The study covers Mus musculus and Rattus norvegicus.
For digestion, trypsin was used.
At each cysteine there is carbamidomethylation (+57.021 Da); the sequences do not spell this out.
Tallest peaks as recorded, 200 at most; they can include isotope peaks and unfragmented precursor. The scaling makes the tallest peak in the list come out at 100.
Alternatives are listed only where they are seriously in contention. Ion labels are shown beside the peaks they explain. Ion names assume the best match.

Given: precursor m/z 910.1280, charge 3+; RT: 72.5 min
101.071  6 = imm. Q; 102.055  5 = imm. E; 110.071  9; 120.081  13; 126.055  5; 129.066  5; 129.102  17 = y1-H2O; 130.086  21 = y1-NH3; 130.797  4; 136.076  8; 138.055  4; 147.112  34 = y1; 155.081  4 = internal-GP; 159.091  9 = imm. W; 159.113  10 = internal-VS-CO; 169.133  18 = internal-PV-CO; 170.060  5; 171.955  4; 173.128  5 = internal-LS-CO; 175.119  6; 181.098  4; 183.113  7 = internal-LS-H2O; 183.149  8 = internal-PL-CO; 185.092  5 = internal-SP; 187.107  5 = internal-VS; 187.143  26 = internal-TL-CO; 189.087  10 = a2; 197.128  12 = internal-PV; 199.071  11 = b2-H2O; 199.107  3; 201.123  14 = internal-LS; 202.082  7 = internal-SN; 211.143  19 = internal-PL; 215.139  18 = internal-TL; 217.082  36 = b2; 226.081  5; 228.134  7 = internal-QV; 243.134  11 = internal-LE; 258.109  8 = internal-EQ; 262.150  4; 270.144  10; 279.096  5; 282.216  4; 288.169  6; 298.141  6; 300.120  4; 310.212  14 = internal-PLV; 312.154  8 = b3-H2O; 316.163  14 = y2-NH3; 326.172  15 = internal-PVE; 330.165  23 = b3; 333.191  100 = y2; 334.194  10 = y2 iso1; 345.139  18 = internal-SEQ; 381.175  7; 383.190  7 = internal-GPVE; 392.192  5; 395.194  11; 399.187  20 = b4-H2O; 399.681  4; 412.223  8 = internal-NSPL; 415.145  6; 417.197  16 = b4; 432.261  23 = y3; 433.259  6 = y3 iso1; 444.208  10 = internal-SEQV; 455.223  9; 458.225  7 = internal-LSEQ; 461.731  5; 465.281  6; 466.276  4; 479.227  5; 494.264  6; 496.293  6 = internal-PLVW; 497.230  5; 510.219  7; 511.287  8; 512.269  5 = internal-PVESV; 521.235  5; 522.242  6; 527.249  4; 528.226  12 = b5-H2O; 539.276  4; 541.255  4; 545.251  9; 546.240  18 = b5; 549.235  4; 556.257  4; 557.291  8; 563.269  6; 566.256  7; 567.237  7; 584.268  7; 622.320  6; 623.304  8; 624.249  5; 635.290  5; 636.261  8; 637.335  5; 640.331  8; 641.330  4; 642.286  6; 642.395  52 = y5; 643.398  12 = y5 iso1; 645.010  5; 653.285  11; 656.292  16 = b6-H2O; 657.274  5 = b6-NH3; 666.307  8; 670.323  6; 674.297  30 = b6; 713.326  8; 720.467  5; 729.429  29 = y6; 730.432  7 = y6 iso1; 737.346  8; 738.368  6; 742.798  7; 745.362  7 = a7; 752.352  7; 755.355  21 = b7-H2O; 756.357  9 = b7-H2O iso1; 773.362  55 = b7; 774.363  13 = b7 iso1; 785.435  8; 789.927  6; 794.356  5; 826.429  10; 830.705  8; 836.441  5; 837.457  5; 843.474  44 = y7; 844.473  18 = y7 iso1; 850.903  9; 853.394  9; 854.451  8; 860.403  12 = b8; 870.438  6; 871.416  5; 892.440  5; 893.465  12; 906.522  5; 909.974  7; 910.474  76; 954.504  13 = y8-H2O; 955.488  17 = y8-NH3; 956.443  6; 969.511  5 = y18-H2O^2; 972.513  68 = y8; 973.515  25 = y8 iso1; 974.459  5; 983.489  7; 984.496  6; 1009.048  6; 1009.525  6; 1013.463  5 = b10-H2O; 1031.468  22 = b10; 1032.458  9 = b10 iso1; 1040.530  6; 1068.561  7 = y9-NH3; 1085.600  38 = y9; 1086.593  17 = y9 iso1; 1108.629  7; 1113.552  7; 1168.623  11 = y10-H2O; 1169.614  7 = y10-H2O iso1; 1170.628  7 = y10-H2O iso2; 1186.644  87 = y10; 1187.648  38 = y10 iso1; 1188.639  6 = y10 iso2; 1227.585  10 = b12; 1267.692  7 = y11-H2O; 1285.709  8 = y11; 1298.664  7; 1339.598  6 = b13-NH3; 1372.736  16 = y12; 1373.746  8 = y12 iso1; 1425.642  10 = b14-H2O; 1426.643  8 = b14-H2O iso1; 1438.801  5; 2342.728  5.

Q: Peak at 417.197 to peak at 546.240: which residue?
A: Gap: 129.043 | Match: glutamate (E) | Residue mass: 129.043

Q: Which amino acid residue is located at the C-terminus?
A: That is lysine (K).

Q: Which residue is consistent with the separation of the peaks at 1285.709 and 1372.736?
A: Difference 87.027, in line with serine (S) (residue mass 87.032).

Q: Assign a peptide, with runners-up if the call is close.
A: TDLSEQVSNGPVESVTLENSPLVWK
Estimated confidence: 99%

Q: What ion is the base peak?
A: The ion at m/z 333.191 is y2, corresponding to the last 2 residues (WK), charge 1+.

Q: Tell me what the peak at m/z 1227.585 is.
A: You are looking at b12 at m/z 1227.585, which corresponds to the first 12 residues (TDLSEQVSNGPV), charge 1+.